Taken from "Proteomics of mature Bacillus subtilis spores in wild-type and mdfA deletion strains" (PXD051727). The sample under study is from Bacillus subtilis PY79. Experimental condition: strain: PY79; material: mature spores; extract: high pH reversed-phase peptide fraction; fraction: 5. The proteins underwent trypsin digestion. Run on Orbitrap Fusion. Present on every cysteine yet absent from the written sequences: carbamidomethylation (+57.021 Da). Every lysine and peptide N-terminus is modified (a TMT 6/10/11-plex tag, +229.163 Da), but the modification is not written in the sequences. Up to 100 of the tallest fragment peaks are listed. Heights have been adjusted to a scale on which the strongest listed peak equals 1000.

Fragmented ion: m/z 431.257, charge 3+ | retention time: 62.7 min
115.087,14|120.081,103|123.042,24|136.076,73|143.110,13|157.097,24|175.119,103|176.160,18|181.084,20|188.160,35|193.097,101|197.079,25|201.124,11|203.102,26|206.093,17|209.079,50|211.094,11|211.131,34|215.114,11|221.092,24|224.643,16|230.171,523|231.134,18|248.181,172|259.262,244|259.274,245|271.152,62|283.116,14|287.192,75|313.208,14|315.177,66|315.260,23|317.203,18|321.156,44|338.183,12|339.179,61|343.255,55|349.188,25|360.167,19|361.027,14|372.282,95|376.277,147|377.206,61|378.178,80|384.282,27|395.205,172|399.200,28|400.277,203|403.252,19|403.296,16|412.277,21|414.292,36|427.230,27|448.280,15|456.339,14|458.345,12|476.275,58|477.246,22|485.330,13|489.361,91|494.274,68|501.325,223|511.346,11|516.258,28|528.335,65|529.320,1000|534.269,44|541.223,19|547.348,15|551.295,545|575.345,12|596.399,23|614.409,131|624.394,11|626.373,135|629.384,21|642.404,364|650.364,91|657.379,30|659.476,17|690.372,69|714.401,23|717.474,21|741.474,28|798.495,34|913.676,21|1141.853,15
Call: GLELVGVGYR
Estimated confidence: very strong
Competing matches: none in contention
Modified residues: only the fixed ones
Chemical formula: C56[13C]4H99N14[15N]O16
Monoisotopic mass: 1290.7499 Da
Bonds covered: 9 of 9
From protein: Large ribosomal subunit protein uL6 (rplF, P46898)
Residues: 87-96
Peaks accounted for: b3 at 529.320; y5 at 551.295; cleaved tag at 230.171; b4 at 642.404; a3 at 501.325; b2 at 400.277; y3 at 395.205; a4 at 614.409; y1 at 175.119; internal GY-CO at 193.097; a2 at 372.282; y6 at 650.364; y3-NH3 at 378.178; b1 at 287.192; Imm-Y at 136.076; y4 at 494.274; y5-NH3 at 534.269; y2-NH3 at 321.156; b6 at 798.495; b5 at 741.474; internal GY at 221.092; internal VG at 157.097; y4-NH3 at 477.246; y2 at 338.183; b4-H2O at 624.394